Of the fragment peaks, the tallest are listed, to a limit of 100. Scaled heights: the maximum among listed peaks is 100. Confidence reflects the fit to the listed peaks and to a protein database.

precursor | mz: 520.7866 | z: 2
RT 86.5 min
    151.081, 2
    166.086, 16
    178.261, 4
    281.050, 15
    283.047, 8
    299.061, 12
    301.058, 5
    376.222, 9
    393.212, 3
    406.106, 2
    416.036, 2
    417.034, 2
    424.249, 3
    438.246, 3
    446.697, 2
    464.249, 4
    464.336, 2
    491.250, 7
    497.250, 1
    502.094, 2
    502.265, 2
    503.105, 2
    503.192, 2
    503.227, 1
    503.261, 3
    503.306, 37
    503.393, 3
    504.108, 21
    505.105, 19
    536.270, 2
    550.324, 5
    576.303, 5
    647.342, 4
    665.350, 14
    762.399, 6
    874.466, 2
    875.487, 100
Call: IPEPIDPLF
Certainty: moderate
Alternatives: PLPELDPLF, very weak
Observed mass: 1039.559 Da
Fragment assignments for the first candidate: b8 (875.487) | y1 (166.086) | b6 (665.350) | y3 (376.222) | y4 (491.250) | b7 (762.399) | b5 (550.324) | b6-H2O (647.342)
Probably co-isolated: VFTEVANLF (2+), giving y3 (393.212) | y4 (464.249) | b5 (576.303) | b8 (874.466)

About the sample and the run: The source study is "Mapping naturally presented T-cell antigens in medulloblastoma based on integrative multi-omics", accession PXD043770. Source species: Homo sapiens. Conditions of this sample: material: brain tumor tissue; clinical group: medulloblastoma; extract: HLA class I immunoprecipitation (W6/32). Note that the peptides were measured with no protease digestion. Fragmentation by CID; spectra measured on Orbitrap Fusion Lumos.